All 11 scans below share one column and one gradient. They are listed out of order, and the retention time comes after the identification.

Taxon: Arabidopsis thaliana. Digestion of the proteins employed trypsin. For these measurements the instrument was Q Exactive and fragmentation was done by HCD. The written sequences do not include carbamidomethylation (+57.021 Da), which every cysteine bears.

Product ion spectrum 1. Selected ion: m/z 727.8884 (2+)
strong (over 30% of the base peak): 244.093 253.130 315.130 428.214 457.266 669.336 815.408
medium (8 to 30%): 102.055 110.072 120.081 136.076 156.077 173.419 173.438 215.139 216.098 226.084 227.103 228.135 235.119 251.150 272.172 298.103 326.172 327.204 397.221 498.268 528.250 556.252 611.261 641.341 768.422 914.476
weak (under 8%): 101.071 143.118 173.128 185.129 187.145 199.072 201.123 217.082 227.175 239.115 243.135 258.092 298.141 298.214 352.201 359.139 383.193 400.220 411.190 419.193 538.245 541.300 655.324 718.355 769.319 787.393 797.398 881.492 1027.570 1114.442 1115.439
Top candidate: NEALIVPGYTHLQ 0.99
Peak labels:
imm(Q) 101.071
imm(E) 102.055
imm(H) 110.072
imm(Y) 136.076
int. AL 185.129
a2 216.098
b2-H2O 226.084
int. LI 227.175
int. TH 239.115
y2-NH3 243.135
b2 244.093
int. HL 251.150
b3-NH3 298.103
int. ALI 298.214
b3 315.130
int. THL 352.201
y3 397.221
a4 400.220
b4-NH3 411.190
int. PGYT 419.193
b4 428.214
y4 498.268
b5 541.300
int. PGYTH 556.252
int. PGYTHL 669.336
y6 718.355
y7-H2O 797.398
y7 815.408
y8 914.476
RT: 28.0 min

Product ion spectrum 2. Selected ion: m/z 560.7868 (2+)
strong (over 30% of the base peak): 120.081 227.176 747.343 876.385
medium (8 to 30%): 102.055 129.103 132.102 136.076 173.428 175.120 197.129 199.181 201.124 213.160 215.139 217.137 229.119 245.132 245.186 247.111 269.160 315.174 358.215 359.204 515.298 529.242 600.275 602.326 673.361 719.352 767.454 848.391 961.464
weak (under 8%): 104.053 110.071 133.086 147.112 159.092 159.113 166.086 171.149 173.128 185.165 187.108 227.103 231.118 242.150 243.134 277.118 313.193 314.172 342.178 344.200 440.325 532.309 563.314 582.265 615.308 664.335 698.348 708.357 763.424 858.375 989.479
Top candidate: ERNEAFELI 0.98
Peak labels:
a1 102.055
imm(F) 120.081
y1 132.102
y2-H2O 227.176
y2 245.186
b4 529.242
b5-H2O 582.265
b5 600.275
a6 719.352
b6 747.343
a7 848.391
b7-H2O 858.375
b7 876.385
b8 989.479
RT: 28.7 min

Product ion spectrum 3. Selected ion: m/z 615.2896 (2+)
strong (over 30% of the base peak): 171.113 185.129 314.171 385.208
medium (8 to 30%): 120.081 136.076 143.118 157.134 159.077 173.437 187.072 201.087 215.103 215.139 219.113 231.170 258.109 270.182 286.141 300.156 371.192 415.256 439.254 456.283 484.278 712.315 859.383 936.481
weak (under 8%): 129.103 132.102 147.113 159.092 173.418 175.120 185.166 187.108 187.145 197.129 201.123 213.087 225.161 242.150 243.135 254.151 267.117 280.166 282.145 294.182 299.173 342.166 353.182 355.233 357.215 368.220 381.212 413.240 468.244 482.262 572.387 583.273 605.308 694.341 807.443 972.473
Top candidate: DAAIFEDSSFK 0.99
Peak labels:
imm(F) 120.081
y1-H2O 129.103
y1 147.113
a2 159.077
b2 187.072
b3 258.109
y2 294.182
b4-H2O 353.182
b4 371.192
y3 381.212
y4 468.244
y5 583.273
y6 712.315
y7 859.383
y8 972.473
RT: 26.3 min

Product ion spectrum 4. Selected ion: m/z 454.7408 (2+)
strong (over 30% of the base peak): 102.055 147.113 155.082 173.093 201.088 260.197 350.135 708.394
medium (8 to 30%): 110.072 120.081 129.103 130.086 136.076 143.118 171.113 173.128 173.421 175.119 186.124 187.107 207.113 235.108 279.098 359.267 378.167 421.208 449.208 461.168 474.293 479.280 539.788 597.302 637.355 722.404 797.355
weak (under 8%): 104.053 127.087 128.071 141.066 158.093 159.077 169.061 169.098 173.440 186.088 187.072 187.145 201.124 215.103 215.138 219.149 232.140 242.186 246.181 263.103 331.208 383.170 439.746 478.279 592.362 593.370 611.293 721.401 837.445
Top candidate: AEAYDVLK 0.99
Peak labels:
imm(E) 102.055
y1-H2O 129.103
y1-NH3 130.086
imm(Y) 136.076
y1 147.113
a2 173.093
b2 201.088
y2-H2O 242.186
y2 260.197
int. AYD 350.135
y3 359.267
int. YDV 378.167
y4 474.293
y5 637.355
y6 708.394
y7 837.445
RT: 16.4 min

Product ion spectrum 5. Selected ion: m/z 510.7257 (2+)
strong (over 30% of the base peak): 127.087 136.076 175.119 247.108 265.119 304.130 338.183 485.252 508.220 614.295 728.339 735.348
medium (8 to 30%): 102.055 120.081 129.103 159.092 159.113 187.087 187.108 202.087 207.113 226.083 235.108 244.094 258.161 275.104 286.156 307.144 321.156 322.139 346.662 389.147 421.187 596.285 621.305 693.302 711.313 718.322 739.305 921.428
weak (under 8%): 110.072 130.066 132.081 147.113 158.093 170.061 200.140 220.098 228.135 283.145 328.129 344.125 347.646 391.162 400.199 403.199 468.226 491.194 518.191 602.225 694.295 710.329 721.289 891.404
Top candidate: EYNEFYR 0.99
Peak labels:
a1 102.055
imm(F) 120.081
imm(Y) 136.076
y1-NH3 158.093
y1 175.119
int. NE-H2O 226.083
int. NE 244.094
a2 265.119
b2-H2O 275.104
y2-NH3 321.156
y2 338.183
b3-H2O 389.147
int. NEF 391.162
y3-NH3 468.226
y3 485.252
b4-H2O 518.191
y4-H2O 596.285
y4 614.295
y5-H2O 710.329
y5-NH3 711.313
y5 728.339
y6 891.404
RT: 15.2 min

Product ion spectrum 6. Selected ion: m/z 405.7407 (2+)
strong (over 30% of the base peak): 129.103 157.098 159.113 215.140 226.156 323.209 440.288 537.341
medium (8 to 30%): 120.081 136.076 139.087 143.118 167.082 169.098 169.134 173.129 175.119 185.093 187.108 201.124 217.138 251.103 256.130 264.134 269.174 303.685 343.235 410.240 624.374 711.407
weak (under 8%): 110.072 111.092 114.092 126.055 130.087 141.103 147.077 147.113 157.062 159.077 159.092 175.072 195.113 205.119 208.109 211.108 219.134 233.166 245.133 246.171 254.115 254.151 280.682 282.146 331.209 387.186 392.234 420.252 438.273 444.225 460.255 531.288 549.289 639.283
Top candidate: VSSPPKPV 0.99
Peak labels:
int. SS-CO 147.077
int. SS-H2O 157.062
int. SP-CO 157.098
a2 159.113
int. SP-H2O 167.082
b2-H2O 169.098
int. SS 175.072
int. SP 185.093
b2 187.108
int. PP 195.113
y2 215.140
int. PK 226.156
b3-H2O 256.130
int. SPP-H2O 264.134
y5²⁺ 269.174
int. SPP 282.146
y6-H2O²⁺ 303.685
int. PPK 323.209
y3 343.235
int. SPPK 410.240
y4 440.288
y5 537.341
y6 624.374
y7 711.407
RT: 9.8 min

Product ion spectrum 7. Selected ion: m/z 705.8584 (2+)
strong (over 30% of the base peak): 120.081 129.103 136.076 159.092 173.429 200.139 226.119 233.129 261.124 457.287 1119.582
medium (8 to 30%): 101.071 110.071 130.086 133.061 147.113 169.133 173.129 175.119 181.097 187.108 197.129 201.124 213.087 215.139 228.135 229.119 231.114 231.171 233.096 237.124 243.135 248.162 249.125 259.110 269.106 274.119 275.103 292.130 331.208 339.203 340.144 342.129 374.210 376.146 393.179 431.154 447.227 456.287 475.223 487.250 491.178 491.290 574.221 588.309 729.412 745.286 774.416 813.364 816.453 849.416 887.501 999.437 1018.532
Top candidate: YQTMLNTLDGVR 0.95
Peak labels:
imm(Q) 101.071
imm(Y) 136.076
y1 175.119
b2-H2O 274.119
b2-NH3 275.103
b2 292.130
y3 331.208
b3-NH3 376.146
b3 393.179
y7 774.416
y8 887.501
y9 1018.532
y10 1119.582
RT: 26.7 min

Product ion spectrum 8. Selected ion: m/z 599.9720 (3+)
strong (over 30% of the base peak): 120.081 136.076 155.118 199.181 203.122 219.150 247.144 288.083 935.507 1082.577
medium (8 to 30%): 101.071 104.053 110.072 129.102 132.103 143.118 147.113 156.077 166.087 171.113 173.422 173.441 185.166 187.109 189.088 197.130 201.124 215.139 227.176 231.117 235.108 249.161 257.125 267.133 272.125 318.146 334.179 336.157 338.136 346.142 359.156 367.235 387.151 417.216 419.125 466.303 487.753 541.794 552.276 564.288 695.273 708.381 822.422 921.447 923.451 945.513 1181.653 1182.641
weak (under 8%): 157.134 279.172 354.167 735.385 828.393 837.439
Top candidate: VMDGDVVFINRPPTTH 0.99
Peak labels:
imm(M) 104.053
imm(H) 110.072
imm(F) 120.081
y1 156.077
a2 203.122
b2 231.117
y2 257.125
int. GDV 272.125
int. DGD 288.083
a3 318.146
b3 346.142
int. DGDV 387.151
int. MDGD 419.125
y9²⁺ 541.794
y5 552.276
y6 708.381
y7 822.422
y8 935.507
y9 1082.577
y10 1181.653
RT: 24.4 min

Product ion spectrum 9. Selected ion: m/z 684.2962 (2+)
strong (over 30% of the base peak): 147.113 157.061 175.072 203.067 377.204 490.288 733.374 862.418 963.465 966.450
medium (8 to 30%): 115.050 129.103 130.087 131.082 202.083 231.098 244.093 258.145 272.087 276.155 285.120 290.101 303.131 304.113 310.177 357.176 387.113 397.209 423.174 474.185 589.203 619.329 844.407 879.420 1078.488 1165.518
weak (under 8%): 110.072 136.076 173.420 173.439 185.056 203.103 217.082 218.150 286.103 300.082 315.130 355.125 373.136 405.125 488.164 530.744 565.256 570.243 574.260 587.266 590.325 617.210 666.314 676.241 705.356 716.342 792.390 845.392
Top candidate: SDSDTENEITEK 0.99
Peak labels:
y1-H2O 129.103
y1-NH3 130.087
y1 147.113
a2 175.072
b2-H2O 185.056
b2 203.067
int. TE-CO 203.103
int. DT 217.082
int. TE 231.098
int. EN 244.093
y2-H2O 258.145
b3-H2O 272.087
y2 276.155
int. SDT-H2O 286.103
b3 290.101
int. SDT 304.113
int. ENE-H2O 355.125
int. NEI 357.176
int. ENE 373.136
y3 377.204
b4-H2O 387.113
b4 405.125
int. TENE 474.185
b5-H2O 488.164
y4 490.288
y9-H2O²⁺ 530.744
y10-H2O²⁺ 574.260
b6-H2O 617.210
y5 619.329
y6-NH3 716.342
y6 733.374
y7-H2O 844.407
y7-NH3 845.392
y7 862.418
y8 963.465
y9 1078.488
y10 1165.518
RT: 9.8 min

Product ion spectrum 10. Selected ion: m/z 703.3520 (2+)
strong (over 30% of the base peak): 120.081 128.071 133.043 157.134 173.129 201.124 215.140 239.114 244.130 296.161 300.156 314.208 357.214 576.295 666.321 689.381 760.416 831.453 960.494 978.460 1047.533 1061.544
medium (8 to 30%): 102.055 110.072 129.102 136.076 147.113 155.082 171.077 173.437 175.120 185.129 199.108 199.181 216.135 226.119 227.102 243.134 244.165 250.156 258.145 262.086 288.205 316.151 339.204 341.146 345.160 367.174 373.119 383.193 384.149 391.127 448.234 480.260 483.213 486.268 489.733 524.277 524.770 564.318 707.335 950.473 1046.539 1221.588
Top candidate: ALCTEAALQCIR 0.99
Peak labels:
imm(E) 102.055
imm(C(cam)) 133.043
a2 157.134
y1 175.120
b2 185.129
y2 288.205
b3 345.160
int. CTE-H2O 373.119
int. CTE 391.127
y3 448.234
y4 576.295
y5 689.381
y6 760.416
y7 831.453
y8 960.494
y9 1061.544
y10 1221.588
RT: 22.8 min

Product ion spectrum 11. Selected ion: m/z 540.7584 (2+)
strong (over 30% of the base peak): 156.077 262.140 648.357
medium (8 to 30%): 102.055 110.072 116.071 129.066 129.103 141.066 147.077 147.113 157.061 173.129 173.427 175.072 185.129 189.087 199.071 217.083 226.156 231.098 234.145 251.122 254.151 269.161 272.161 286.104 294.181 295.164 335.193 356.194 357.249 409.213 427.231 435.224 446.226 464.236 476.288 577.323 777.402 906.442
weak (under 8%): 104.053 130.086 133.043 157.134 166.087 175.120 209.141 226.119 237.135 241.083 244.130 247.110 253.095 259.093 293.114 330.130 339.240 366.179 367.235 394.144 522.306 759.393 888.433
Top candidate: SSEEAIETSK 0.99
Peak labels:
imm(E) 102.055
y1-H2O 129.103
y1-NH3 130.086
a2 147.077
y1 147.113
b2-H2O 157.061
b2 175.072
y2 234.145
b3-H2O 286.104
int. EEA 330.130
y3 335.193
y4-H2O 446.226
y4 464.236
y5 577.323
y6 648.357
y7-H2O 759.393
y7 777.402
y8-H2O 888.433
y8 906.442
RT: 8.0 min